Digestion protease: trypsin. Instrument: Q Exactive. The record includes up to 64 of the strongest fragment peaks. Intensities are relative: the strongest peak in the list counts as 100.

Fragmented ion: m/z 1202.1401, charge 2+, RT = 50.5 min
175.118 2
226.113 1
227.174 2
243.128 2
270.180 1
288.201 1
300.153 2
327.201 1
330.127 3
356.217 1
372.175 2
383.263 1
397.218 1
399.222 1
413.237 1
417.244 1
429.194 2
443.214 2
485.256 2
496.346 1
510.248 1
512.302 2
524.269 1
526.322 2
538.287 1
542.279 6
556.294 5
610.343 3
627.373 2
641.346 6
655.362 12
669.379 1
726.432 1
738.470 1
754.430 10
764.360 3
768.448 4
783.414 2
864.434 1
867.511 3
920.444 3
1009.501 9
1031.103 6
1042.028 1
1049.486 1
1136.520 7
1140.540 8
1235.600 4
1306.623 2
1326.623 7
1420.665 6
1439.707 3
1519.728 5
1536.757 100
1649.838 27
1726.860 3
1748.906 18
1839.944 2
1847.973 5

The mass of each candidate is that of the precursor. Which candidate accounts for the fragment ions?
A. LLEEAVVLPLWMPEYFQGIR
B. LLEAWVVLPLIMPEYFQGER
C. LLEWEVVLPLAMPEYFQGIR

LLEEAVVLPLWMPEYFQGIR, option A. b and y ions matched to peaks: 18 for A, 3 for B and 7 for C.

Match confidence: very high
Peaks accounted for:
1536.757	y12
1649.838	y13
1748.906	y14
655.362	b6
754.430	b7
1009.501	y8
1140.540	y9
1326.623	y10
556.294	b5
1519.728	y12-NH3
1847.973	y15
867.511	b8
330.127	internal-EEA
1439.707	y11
443.214	internal-LEEA
783.414	y6
227.174	b2
372.175	internal-LEE
429.194	internal-EEAV
175.118	y1
300.153	internal-EAV
485.256	b4
399.222	internal-EAVV
356.217	b3
397.218	internal-PLW
726.432	a7
288.201	y2
270.180	internal-AVV
538.287	b5-H2O
383.263	internal-AVVL
Probable second peptide in the scan: VVQLTAFHPFESALDALNQVNAVSEGVMTDELR (3+), giving b3 327.201, y3 417.244, y6 764.360, y8 920.444, y9 1049.486, y10 1136.520, y12 1306.623, y13 1420.665, b16 1726.860, b17 1839.944